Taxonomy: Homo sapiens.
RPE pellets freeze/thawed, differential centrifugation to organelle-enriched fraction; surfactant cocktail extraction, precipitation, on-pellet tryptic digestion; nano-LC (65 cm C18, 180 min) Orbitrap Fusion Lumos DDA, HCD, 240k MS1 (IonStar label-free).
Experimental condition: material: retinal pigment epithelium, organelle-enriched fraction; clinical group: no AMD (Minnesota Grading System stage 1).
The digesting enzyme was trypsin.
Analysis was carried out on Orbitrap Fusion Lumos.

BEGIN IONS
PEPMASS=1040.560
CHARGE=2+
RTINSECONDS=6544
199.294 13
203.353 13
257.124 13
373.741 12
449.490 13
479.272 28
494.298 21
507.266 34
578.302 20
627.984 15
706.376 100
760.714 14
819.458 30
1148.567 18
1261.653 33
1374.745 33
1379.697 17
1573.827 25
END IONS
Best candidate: ANALHATNNLQIIPDFSLK (strong, 90%)
Theoretical neutral mass: 2079.1113 Da
Intensity explained: 73%
Bonds covered: 7 of 18
Taxon: Homo sapiens
Measured neutral mass: 2079.105 Da
Order taken from the database: A1-A3, L4-H5, T7-Q11, P14-D15, F16-K19
Matched peaks: [(257.124, "b3"), (479.272, "a5"), (494.298, "y4"), (507.266, "b5"), (578.302, "b6"), (706.376, "y6"), (819.458, "y7"), (1148.567, "b11"), (1261.653, "b12"), (1374.745, "b13")]